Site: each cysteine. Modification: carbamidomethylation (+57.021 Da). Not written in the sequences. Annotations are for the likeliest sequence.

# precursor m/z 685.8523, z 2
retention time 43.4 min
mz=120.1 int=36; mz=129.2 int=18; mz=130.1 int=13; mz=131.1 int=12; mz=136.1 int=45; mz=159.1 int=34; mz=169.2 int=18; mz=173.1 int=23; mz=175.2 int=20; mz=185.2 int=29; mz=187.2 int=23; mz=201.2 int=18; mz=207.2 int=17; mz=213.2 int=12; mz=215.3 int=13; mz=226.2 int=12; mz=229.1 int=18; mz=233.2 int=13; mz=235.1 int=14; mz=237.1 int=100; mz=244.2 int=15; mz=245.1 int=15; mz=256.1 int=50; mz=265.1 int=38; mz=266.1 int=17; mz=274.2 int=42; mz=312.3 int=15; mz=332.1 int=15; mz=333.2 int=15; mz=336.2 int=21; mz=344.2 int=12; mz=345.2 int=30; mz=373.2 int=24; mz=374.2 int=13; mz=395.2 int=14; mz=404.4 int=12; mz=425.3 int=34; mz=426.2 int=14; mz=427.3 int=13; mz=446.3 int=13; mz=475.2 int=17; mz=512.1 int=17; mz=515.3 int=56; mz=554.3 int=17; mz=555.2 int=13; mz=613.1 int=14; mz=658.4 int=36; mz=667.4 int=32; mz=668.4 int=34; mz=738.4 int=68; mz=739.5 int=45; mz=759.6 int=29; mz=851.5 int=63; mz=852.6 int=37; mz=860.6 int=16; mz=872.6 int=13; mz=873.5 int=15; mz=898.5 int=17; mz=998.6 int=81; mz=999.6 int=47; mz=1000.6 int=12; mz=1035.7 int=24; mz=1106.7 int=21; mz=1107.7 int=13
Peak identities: 175.2 [y1 +R], 425.3 [y3 +SY], 554.3 [y4 +E], 667.4 [y5 +I], 738.4 [y6 +A], 851.5 [y7 +L], 998.6 [y8 +F], 159.1 [b2 +AS], 274.2 [b3 +D], 373.2 [b4 +V], 256.1 [b3-18], 345.2 [a4], 120.1 [immonium F], 136.1 [immonium Y], 852.6 [y7+i], 999.6 [y8+i]
Interpretation: ASDVFLAIESYR 0.99
Error: +1.7 ppm
Observed mass: 1369.690 Da
Residues whose order the peaks leave open: A1-S2, S10-Y11

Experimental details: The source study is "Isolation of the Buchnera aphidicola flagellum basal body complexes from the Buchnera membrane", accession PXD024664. The sample comes from Buchnera aphidicola str. APS (Acyrthosiphon pisum). Tests a procedure to isolate flagellum basal body complexes from the membrane of the aphid endosymbiont Buchnera aphidicola. Samples were taken at five successive purification steps (lysate, pH 10, first spin, third spin, final pellet) and analysed by proteomics to follow the enrichment of flagellum-related proteins. The protease here was trypsin. Measured on Orbitrap Fusion. MS2 resolution: low (0.5 m/z tolerance).